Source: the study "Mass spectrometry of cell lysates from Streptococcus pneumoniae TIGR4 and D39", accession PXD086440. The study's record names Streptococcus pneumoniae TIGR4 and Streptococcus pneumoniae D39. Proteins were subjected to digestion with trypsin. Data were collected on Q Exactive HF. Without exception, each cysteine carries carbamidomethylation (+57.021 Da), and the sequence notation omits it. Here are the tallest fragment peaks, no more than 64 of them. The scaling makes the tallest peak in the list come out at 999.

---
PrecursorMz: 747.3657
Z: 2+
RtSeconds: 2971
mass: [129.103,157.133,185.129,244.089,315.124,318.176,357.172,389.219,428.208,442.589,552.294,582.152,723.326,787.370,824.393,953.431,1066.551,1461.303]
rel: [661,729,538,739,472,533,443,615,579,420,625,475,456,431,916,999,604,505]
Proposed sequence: IANELETGNYAGNK, very likely
Mods: none
Formula: C63H100N18O24
Monoisotopic mass: 1492.7158 Da
Matched intensity: 52%
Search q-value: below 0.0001
Protein match: Cell wall surface anchor family protein (SP_0463, A0A0H2UNM7)
Position in protein: 52-65
Species: Streptococcus pneumoniae
Precursor neutral mass: 1492.717 Da
Residues whose order the peaks leave open: I1-A2, N3-E4, T7-Y10, G12-K14
Fragment ions: y9 (953.43) | y8 (824.39) | a2 (157.13) | y1-H2O (129.10) | y4 (389.22) | b4 (428.21) | b2 (185.13) | y3 (318.18)